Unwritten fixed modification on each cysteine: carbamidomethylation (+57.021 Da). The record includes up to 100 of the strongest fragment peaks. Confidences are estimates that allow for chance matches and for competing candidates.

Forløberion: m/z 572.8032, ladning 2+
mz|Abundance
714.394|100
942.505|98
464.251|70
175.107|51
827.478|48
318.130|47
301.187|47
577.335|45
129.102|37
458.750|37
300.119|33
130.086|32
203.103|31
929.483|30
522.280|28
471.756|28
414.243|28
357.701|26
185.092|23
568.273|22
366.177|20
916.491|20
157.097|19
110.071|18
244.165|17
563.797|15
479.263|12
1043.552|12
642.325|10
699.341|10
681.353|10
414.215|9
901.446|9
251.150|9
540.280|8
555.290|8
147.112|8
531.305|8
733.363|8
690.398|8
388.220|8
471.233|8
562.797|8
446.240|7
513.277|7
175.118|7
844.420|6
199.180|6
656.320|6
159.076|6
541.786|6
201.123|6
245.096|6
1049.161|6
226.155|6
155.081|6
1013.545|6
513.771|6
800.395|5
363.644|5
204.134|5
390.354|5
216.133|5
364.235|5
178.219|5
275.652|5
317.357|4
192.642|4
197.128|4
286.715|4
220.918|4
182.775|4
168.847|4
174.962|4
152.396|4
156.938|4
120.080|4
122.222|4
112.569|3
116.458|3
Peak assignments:
mz,ion
147.112,y1 +K
244.165,y2 +P
301.187,y3 +G
464.251,y4 +Y
577.335,y5 +I
714.394,y6 +H
357.701,y6++
827.478,y7 +L
414.243,y7++
942.505,y8 +D
471.756,y8++
1043.552,y9 +T
522.280,y9++
203.103,b2 +TT
318.130,b3 +D
568.273,b5 +LH
681.353,b6 +I
844.420,b7 +Y
901.446,b8 +G
129.102,y1-H2O
130.086,y1-NH3
226.155,y2-H2O
446.240,y4-H2O
513.277,y9-H2O++
513.771,y9-NH3++
185.092,b2-H2O
300.119,b3-H2O
175.107,a2
540.280,a5
563.797,precursor-H2O++
155.081,GP internal
251.150,LH internal
364.235,LHI internal
366.177,DLH internal
414.215,HIY internal
471.233,HIYG internal
479.263,DLHI internal
110.071,imm(H)
Proposed sequence: TTDLHIYGPK, 99%
Theoretical neutral mass: 1143.5924 Da; Mass error: -0.5 ppm; Explained intensity: 76%; Bonds covered: 9 of 9; Protein match: Ribonuclease Z (rnz, A5FB77); Protein positions: 82-91; Neutral mass: 1143.592 Da; Stretches of unproven order: none

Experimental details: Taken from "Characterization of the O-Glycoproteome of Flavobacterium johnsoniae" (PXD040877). Organism: Flavobacterium johnsoniae UW101. Sample conditions: strain: UW101; extract: SDS-PAGE gel bands, trypsin digest. Digestion was done with trypsin. Instrument of acquisition: Orbitrap Fusion Lumos.